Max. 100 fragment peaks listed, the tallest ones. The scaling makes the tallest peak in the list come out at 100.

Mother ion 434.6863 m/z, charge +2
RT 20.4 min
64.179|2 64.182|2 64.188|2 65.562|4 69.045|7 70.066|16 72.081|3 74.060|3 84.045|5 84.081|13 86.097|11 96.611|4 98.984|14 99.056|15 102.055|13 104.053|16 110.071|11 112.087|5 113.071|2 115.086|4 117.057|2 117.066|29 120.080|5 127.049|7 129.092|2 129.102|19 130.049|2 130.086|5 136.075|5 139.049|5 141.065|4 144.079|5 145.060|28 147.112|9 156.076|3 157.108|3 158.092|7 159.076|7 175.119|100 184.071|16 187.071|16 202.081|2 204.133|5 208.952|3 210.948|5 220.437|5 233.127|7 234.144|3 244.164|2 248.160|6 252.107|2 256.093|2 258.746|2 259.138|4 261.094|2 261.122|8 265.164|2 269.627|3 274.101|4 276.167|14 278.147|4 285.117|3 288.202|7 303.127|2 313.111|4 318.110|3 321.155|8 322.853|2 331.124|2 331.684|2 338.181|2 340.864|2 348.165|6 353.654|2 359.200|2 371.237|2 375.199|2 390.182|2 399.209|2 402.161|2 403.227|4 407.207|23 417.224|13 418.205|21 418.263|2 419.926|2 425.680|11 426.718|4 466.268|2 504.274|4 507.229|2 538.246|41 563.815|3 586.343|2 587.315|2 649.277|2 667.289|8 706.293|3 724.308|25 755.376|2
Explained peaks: {"y1+ +R": 175.12, "y2+ +T": 276.17, "y3+ +M": 407.21, "y4+ +M": 538.25, "y4++": 269.63, "y5+ +E": 667.29, "y6+ +G": 724.31, "b2+ +GS": 145.06, "b3+ +G": 202.08, "b4+ +E": 331.12, "y1-H2O+": 157.11, "y1-NH3+": 158.09, "y2-NH3+": 259.14, "y3-NH3+": 390.18, "y5-H2O+": 649.28, "y6-H2O+": 706.29, "y6-H2O++": 353.65, "b2-H2O+": 127.05, "b3-H2O+": 184.07, "b4-H2O+": 313.11, "a2+": 117.07, "a4+": 303.13, "precursor-H2O++": 425.68, "int. GE-CO": 159.08, "int. GE": 187.07, "int. SGE-H2O": 256.09, "int. SGE": 274.10, "int. GEM": 318.11, "immonium T": 74.06, "immonium E-H2O": 84.05, "immonium E": 102.06, "immonium M": 104.05, "immonium R-NH3": 112.09}
Proposed peptides:
- GSGEMMTR | 99%
Modifications: none | Monoisotopic mass: 867.3579 Da | Error: +0.2 ppm | Share of listed intensity explained: 55% | Protein match: Dynamin-like GTPase OPA1, mitochondrial (OPA1, O60313) | Protein positions: 317-324 | Protein's organism: Homo sapiens | Neutral mass: 867.358 Da | Residues the ladder does not order: G1-S2

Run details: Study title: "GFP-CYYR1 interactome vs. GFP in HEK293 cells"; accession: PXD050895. Material from Homo sapiens was analysed. Conditions of this sample: strain: HEK293; material: cell lysate; extract: GFP-Trap affinity pull-down. Protease: trypsin. Instrument: Q Exactive HF-X, HCD.